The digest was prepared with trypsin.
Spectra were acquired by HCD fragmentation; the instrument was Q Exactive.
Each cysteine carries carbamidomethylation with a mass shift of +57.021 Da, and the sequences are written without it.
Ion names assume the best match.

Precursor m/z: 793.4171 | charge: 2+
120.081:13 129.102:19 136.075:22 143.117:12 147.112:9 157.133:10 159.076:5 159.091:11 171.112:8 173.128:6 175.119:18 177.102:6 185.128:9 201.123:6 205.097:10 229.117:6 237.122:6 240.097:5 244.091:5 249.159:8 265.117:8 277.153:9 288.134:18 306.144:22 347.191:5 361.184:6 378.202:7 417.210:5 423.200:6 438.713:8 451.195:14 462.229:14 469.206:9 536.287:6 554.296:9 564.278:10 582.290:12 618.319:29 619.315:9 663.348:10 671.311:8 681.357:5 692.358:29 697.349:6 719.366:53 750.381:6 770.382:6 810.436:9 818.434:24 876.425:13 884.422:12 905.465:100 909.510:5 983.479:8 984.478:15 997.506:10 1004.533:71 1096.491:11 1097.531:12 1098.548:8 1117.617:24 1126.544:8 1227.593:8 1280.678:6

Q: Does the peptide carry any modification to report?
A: None to report.

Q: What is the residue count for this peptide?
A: It has 15 residues.

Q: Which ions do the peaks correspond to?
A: 120.081 [immonium F], 136.075 [immonium Y], 159.076 [int(TG)], 173.128 [int(VT-CO)], 175.119 [y1], 177.102 [a2], 201.123 [int(VT)], 205.097 [b2], 237.122 [int(TY-CO)], 249.159 [int(YL-CO)], 265.117 [int(TY)], 277.153 [int(YL)], 288.134 [b3-H2O], 306.144 [b3], 361.184 [y3], 378.202 [int(TYL)], 451.195 [b4-H2O], 462.229 [y4], 469.206 [b4], 554.296 [a5], 564.278 [b5-H2O], 582.290 [b5], 618.319 [y6], 663.348 [b6-H2O], 681.357 [b6], 719.366 [y7], 750.381 [b7-H2O], 818.434 [y8], 905.465 [y9], 1004.533 [y10], 1117.617 [y11], 1280.678 [y12]

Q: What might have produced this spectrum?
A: GFTYLVSVTGVTGER
Estimated probability: 0.90

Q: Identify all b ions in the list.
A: b2, b3, b4, b5 and b6.